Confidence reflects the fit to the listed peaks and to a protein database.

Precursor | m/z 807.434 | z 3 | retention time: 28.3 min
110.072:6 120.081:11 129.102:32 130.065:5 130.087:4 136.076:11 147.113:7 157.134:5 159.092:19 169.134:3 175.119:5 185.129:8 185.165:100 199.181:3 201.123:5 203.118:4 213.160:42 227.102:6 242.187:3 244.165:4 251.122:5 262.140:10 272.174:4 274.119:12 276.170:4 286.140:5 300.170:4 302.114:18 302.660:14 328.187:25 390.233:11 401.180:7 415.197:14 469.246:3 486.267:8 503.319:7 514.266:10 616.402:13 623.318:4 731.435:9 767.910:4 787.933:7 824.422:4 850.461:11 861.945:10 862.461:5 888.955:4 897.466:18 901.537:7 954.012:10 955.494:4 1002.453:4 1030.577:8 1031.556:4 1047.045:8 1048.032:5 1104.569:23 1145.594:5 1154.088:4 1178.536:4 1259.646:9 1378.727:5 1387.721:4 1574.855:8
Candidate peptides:
#1 IVDWLASTFKNDEGIDLLKDK (prob. 99%)
Modifications: none
Share of listed intensity explained: 78%
Protein match: Uncharacterized protein (LOC100842588, I1ITD0)
Species: Brachypodium distachyon
Precursor neutral mass: 2419.280 Da
Peak labels:
110.072 6 ?
120.081 11 imm. F
129.102 32 y1-H2O
130.065 5 ?
130.087 4 y1-NH3
136.076 11 ?
147.113 7 y1
157.134 5 int. LA-CO
159.092 19 imm. W
169.134 3 ?
175.119 5 ?
185.129 8 int. LA
185.165 100 a2
199.181 3 ?
201.123 5 ?
203.118 4 ?
213.160 42 b2
227.102 6 ?
242.187 3 int. LK
244.165 4 ?
251.122 5 ?
262.140 10 y2
272.174 4 int. WL-CO
274.119 12 int. DW-CO
276.170 4 int. FK
286.140 5 int. GID
300.170 4 int. WL
302.114 18 int. DW
302.660 14 ?
328.187 25 b3
390.233 11 y3
401.180 7 int. VDW
415.197 14 int. DWL
469.246 3 ?
486.267 8 a4
503.319 7 y4
514.266 10 b4
616.402 13 y5
623.318 4 ?
731.435 9 y6
767.910 4 y13^2+
787.933 7 ?
824.422 4 ?
850.461 11 ?
861.945 10 y15^2+
862.461 5 ?
888.955 4 y16-NH3^2+
897.466 18 y16^2+
901.537 7 y8
954.012 10 y17^2+
955.494 4 ?
1002.453 4 ?
1030.577 8 y9
1031.556 4 ?
1047.045 8 y18^2+
1048.032 5 ?
1104.569 23 y19^2+
1145.594 5 y10
1154.088 4 y20^2+
1178.536 4 ?
1259.646 9 y11
1378.727 5 ?
1387.721 4 y12
1574.855 8 ?

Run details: Sample organism: Brachypodium distachyon. The sample: material: leaf; health: healthy; extract: co-immunoprecipitation eluate, in-gel trypsin digest. Protease for the digest: trypsin. Acquisition: HCD on Q Exactive HF.